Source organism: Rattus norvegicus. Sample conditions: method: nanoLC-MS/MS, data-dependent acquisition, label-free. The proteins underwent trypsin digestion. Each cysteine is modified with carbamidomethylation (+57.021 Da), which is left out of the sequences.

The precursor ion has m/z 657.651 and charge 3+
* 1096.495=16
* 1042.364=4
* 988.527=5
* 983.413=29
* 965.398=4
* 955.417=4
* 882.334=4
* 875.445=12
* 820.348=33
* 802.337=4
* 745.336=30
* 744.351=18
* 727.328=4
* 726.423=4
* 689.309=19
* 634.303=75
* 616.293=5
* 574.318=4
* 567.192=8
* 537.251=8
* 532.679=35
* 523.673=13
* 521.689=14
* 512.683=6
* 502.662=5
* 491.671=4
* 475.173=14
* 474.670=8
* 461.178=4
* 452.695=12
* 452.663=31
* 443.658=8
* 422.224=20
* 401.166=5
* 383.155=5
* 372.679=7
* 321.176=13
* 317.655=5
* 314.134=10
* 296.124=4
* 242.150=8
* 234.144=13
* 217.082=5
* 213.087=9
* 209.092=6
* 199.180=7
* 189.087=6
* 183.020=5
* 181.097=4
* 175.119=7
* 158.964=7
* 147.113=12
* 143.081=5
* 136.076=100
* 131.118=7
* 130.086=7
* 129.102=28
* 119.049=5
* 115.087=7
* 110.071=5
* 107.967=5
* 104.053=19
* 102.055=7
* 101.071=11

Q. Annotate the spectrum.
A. 147.113 y1 +K, 234.144 y2 +S, 321.176 y3 +S, 422.224 y4 +T, 537.251 y5 +D, 634.303 y6 +P, 317.655 y6++, 875.445 y8 +IQ, 988.527 y9 +L, 689.309 b7, 820.348 b8 +M, 983.413 b9 +Y, 1096.495 b10 +L, 129.102 y1-H2O, 130.086 y1-NH3, 616.293 y6-H2O, 744.351 y7-H2O, 745.336 y7-NH3, 372.679 y7-H2O++, 802.337 b8-H2O, 965.398 b9-H2O, 955.417 a9, 189.087 TS internal, 213.087 PD internal, 217.082 SE internal, 242.150 IQ internal, 296.124 PDT-H2O internal, 314.134 PDT internal, 401.166 PDTS internal, 101.071 imm(Q), 102.055 imm(E), 104.053 imm(M), 136.076 imm(Y)

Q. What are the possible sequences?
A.
1. KGGETSEMYLIQPDTSSK 99%

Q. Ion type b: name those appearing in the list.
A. b7, b8, b9 and b10.